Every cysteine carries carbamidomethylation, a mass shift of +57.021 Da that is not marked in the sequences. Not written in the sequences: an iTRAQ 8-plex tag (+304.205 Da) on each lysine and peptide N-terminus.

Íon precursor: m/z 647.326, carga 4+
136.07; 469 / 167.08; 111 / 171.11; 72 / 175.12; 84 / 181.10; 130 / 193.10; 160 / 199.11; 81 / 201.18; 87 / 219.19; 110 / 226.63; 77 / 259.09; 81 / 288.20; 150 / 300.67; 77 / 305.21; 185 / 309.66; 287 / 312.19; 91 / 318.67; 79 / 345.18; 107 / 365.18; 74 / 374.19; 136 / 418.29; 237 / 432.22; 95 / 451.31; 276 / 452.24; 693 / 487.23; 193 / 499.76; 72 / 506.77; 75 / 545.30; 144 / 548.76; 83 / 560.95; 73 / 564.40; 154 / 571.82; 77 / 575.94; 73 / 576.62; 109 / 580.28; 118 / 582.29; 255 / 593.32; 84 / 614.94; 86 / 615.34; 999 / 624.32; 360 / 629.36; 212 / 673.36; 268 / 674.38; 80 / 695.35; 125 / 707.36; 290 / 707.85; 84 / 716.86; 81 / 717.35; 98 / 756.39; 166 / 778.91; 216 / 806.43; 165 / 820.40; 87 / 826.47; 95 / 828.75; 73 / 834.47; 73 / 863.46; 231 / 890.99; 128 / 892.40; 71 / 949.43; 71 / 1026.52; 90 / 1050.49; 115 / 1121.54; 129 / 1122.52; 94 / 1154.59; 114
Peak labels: 175.12 is y(1), 432.22 is y(3), 545.30 is y(4), 673.36 is y(6), 820.40 is y(7), 949.43 is y(8), 1050.49 is y(9), 1121.54 is y(10), 716.86 is y(13)²⁺, 452.24 is b(1), 707.36 is b(4), 806.43 is b(5), 863.46 is b(6), 1026.52 is b(7), 1154.59 is b(8), 756.39 is y(7)-CH4SO, 707.85 is y(13)-H2O²⁺, 312.19 is int(PTL), 136.07 is immonium Y
Candidate sequences:
* M(ox)PSAVGYQPTLATEM(ox)GALQER, very strong, 99%
Mods: oxidation on M1 and oxidation on M15
Formula: C103[13C]7H180N29[15N]O37S2
Calculated monoisotopic mass: 2585.2772 Da
Intensity explained: 34%
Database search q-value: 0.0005
Organism: Phaeodactylum tricornutum
Observed mass: 2585.275 Da
Order taken from the database: P2-A4, P9-L11, G16-A17, Q19-E20

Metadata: Species sampled: Phaeodactylum tricornutum. Experimental condition: material: cells. Digested with trypsin. Data were collected on LTQ Orbitrap Velos.